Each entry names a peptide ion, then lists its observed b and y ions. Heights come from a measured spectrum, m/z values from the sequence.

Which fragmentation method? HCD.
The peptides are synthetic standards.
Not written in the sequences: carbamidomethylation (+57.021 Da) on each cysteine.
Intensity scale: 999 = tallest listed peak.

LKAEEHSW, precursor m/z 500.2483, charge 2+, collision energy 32
205.097  180 = y1
242.186  140 = b2
292.129  270 = y2
354.687  60 = b6^2
429.188  190 = y3
443.706  420 = y7^2
558.231  100 = y4
687.273  130 = y5
708.367  100 = b6
758.310  999 = y6
795.400  60 = b7
886.405  140 = y7

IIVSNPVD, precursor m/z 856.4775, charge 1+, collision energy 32
227.175  719 = b2
233.113  50 = y2
326.244  200 = b3
330.166  999 = y3
413.276  80 = b4
444.209  100 = y4
527.319  60 = b5
531.241  30 = y5
624.372  50 = b6
743.393  20 = y7

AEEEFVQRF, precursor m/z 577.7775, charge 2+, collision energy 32
166.086  40 = y1
201.087  999 = b2
275.161  20 = y4^2
322.187  270 = y2
330.130  210 = b3
348.695  50 = y5^2
450.246  599 = y3
459.172  70 = b4
549.314  559 = y4
606.241  20 = b5
696.383  569 = y5
825.425  360 = y6
954.468  529 = y7
1083.510  20 = y8

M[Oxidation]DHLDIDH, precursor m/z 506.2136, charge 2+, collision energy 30
156.077  999 = y1
263.070  100 = b2
271.104  220 = y2
375.182  589 = y6^2
384.188  200 = y3
400.129  160 = b3
432.696  100 = y7^2
499.215  250 = y4
513.213  80 = b4
612.299  300 = y5
628.240  210 = b5
741.324  80 = b6
749.358  180 = y6
856.351  490 = b7
864.385  50 = y7

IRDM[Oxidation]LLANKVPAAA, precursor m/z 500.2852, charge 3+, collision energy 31
161.092  410 = y2
232.129  33 = y3
266.631  147 = b4^2
270.192  49 = b2
323.173  115 = b5^2
329.182  459 = y4
379.715  49 = b6^2
532.255  426 = b4
536.303  115 = b9^2
556.345  180 = y6
585.837  540 = b10^2
634.363  65 = b11^2
645.339  999 = b5
669.882  377 = b12^2
670.388  720 = y7
693.382  246 = y13^2
705.400  147 = b13^2
741.425  311 = y8
758.423  311 = b6
829.460  147 = b7
943.503  131 = b8
1071.598  49 = b9
1170.666  33 = b10

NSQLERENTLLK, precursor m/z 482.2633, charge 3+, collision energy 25
147.113  130 = y1
202.082  180 = b2
260.197  70 = y2
330.141  70 = b3
373.281  20 = y3
437.261  140 = y7^2
443.225  20 = b4
474.329  30 = y4
501.783  420 = y8^2
536.755  20 = b9^2
558.325  899 = y9^2
588.372  20 = y5
593.297  10 = b10^2
622.354  999 = y10^2
665.870  859 = y11^2
717.414  20 = y6

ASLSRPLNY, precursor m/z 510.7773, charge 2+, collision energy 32
159.076  210 = b2
182.081  310 = y1
296.124  120 = y2
359.193  20 = b4
420.240  20 = b8^2
506.261  120 = y4
515.294  150 = b5
612.346  30 = b6
662.362  130 = y5
725.430  200 = b7
749.394  999 = y6
839.473  310 = b8
862.478  689 = y7
949.510  250 = y8

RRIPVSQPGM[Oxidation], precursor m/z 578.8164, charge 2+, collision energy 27
166.053  160 = y1
223.075  70 = y2
313.210  80 = b2
320.127  999 = y3
419.256  400 = b7^2
426.294  130 = b3
448.186  40 = y4
467.783  90 = b8^2
496.293  290 = b9^2
535.218  30 = y5
622.415  60 = b5
731.339  160 = y7
837.505  280 = b7
844.423  70 = y8

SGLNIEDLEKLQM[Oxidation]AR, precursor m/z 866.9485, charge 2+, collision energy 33
145.061  43 = b2
175.119  200 = y1
246.156  128 = y2
258.145  500 = b3
372.188  999 = b4
393.191  171 = y3
485.272  342 = b5
502.781  29 = y8^2
521.250  342 = y4
560.295  86 = y9^2
614.314  86 = b6
624.816  143 = y10^2
634.334  371 = y5
681.358  171 = y11^2
729.341  143 = b7
738.380  271 = y12^2
762.429  357 = y6
794.922  71 = y13^2
823.433  43 = y14^2
842.425  71 = b8
891.472  357 = y7
971.468  57 = b9
1004.556  285 = y8
1099.563  29 = b10
1119.583  385 = y9
1212.647  100 = b11
1248.625  642 = y10
1340.706  43 = b12
1361.709  157 = y11
1475.752  57 = y12

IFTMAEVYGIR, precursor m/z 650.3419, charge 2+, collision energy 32
175.119  110 = y1
261.160  360 = b2
288.203  30 = y2
345.224  100 = y3
362.207  200 = b3
508.288  210 = y4
607.356  210 = y5
736.399  350 = y6
807.436  679 = y7
938.476  400 = y8
1039.524  999 = y9
1186.593  150 = y10

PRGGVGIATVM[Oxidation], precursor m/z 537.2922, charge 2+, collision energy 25
166.053  999 = y1
254.161  30 = b2
265.122  440 = y2
319.193  20 = b7^2
354.711  40 = b8^2
366.169  190 = y3
405.235  210 = b9^2
437.206  170 = y4
454.769  90 = b10^2
467.272  60 = b5
524.294  40 = b6
550.291  10 = y5
607.312  30 = y6
637.378  350 = b7
708.415  460 = b8
809.463  480 = b9
820.423  20 = y9
908.531  799 = b10